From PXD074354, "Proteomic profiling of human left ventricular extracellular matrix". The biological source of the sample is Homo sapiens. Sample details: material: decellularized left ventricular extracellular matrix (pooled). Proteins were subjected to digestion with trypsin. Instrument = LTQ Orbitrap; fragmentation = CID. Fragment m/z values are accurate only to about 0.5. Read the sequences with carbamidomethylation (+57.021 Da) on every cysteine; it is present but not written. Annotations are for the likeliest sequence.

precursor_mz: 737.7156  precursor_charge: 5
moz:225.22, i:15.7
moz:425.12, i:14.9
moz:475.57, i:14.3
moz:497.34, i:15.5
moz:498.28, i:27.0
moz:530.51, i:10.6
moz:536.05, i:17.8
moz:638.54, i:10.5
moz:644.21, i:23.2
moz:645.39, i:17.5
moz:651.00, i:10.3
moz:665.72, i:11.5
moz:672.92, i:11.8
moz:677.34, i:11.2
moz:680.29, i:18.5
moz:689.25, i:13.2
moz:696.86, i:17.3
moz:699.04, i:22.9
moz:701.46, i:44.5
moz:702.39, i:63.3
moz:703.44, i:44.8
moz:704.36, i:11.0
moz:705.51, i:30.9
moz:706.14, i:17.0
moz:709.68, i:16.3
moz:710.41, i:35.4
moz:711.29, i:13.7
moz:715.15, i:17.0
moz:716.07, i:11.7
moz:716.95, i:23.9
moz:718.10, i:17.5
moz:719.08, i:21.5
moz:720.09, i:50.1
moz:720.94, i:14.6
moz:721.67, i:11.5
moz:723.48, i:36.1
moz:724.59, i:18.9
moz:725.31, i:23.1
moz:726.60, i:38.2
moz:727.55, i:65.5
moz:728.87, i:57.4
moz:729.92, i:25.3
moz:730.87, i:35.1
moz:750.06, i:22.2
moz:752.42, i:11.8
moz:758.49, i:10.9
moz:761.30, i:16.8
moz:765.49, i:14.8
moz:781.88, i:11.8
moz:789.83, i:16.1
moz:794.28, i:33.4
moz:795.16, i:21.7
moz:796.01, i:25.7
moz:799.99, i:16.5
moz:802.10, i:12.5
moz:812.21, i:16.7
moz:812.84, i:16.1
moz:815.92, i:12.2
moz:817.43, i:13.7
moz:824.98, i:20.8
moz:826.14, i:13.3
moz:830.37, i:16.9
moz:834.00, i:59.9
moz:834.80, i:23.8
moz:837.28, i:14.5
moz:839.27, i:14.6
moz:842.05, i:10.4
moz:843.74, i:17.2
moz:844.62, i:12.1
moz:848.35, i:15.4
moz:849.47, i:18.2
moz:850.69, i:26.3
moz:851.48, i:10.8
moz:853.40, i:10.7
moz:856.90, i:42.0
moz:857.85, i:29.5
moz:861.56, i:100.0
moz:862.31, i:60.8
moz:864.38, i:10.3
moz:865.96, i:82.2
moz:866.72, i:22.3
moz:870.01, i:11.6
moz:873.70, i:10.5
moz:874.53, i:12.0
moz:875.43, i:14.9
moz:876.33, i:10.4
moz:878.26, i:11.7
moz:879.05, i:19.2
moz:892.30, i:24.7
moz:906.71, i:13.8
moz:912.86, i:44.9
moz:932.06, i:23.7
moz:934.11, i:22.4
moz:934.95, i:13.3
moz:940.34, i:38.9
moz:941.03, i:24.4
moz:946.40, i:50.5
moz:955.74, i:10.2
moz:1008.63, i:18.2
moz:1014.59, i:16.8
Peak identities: 497.34 = y4; 644.21 = y5 +F; 701.46 = y6 +G; 848.35 = y7 +F; 225.22 = b2 +SH; 875.43 = b8; 758.49 = b15²⁺; 946.40 = b29³⁺ or b19-H2O²⁺; 876.33 = b8 M+1
Proposed peptide: SHQSSYGQHGSGSSQSSGYGQHGSSSGQTFGFGQHR selected as M+1 - 25% / SHQSSYGQHGSGSSQSSGYGQHGSSSGQTFGFGQ(deam)HR - 15% / SHQ(deam)SSYGQHGSGSSQSSGYGQHGSSSGQTFGFGQHR - 10% / SHQSSYGQ(deam)HGSGSSQSSGYGQHGSSSGQTFGFGQHR - 10%
Measured neutral mass: 3683.542 Da (M+1 peak)